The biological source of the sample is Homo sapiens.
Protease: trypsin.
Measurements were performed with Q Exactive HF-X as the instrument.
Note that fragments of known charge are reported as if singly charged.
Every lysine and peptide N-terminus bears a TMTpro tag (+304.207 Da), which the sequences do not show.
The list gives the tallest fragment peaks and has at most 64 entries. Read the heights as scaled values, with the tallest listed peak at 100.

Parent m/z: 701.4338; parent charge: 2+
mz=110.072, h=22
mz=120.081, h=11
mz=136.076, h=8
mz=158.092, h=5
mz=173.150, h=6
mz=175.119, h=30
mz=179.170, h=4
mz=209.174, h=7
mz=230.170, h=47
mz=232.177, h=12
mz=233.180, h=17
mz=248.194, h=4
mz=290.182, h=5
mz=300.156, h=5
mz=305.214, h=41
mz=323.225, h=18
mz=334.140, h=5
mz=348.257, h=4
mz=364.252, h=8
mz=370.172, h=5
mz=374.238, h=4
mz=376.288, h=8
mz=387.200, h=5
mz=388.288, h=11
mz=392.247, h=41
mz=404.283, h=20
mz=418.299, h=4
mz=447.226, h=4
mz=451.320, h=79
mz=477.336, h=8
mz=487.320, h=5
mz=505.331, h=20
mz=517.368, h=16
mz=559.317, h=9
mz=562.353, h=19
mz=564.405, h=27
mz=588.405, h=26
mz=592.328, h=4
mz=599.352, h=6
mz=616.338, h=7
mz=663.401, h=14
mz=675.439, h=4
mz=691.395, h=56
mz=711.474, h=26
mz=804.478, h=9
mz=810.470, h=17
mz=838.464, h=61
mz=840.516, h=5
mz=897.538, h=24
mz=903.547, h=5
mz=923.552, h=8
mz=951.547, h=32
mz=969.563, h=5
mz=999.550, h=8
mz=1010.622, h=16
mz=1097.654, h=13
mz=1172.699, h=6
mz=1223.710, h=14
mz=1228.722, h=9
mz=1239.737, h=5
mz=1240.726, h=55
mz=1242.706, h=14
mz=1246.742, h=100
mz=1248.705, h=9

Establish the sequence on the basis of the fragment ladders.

The precursor is at m/z 701.4338, its charge is 2+, and its neutral mass is 1400.853 Da.

Take water plus a proton (19.018) as the start and read the y series from the C-terminus:
y1 451.320: +432.302 = K(+304.21)
y2 564.405: +113.085 = L/I
y3 711.474: +147.069 = F
y4 840.516: +129.042 = E
y5 897.538: +57.022 = G
y6 1010.622: +113.084 = L/I
From the last y ion up to MH+: 391.24 = S with the terminal +304.21

The b series is read from the N-terminus and starts from a proton (1.007):
b1 392.247: +391.240 = S with the terminal +304.21
b2 505.331: +113.084 = L/I
b3 562.353: +57.022 = G
b4 691.395: +129.042 = E
b5 838.464: +147.069 = F
b6 951.547: +113.083 = L/I
Gap between the last b ion and the whole peptide (MH+, less water): 432.30 = K(+304.21)

It matches SLGEFIK, which is 1400.852 Da by calculation. The mass differences alone cannot distinguish L from I.

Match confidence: secure, 99%
What each peak is: 120.081 immonium F, 300.156 int LGE, 305.214 intact tag, 334.140 int GEF, 364.252 a1, 392.247 b1, 447.226 int LGEF, 451.320 y1, 477.336 a2, 487.320 b2-18, 505.331 b2, 562.353 b3, 564.405 y2, 663.401 a4, 691.395 b4, 711.474 y3, 810.470 a5, 838.464 b5, 840.516 y4, 897.538 y5, 923.552 a6, 951.547 b6, 1010.622 y6